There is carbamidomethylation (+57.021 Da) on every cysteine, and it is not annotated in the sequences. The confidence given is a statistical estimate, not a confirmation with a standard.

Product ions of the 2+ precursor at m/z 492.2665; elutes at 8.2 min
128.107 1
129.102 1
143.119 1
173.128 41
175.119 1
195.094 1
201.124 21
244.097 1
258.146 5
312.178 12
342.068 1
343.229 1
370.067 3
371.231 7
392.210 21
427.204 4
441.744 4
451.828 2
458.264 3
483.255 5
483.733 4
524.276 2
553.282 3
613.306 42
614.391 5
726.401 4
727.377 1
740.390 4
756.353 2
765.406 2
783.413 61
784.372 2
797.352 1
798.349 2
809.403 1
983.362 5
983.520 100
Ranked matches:
1. TVGISVDHR, probability 99%
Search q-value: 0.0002
Measured neutral mass: 982.518 Da
Labelled peaks: 173.13 = a2, 175.12 = y1, 201.12 = b2, 258.15 = b3, 312.18 = y2, 371.23 = b4, 392.21 = y7²⁺, 427.20 = y3, 441.74 = y8²⁺, 458.26 = b5, 483.26 = p-H2O²⁺, 613.31 = y5, 726.40 = y6, 765.41 = y7-H2O, 783.41 = y7, 809.40 = b8

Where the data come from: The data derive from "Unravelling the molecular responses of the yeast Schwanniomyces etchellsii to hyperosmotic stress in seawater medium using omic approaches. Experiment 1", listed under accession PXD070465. The sample: organism: Schwanniomyces etchellsii; strain: CECT 11406; material: yeast cells. The proteins were cleaved with trypsin. Mass spectrometer used: TripleTOF 6600+.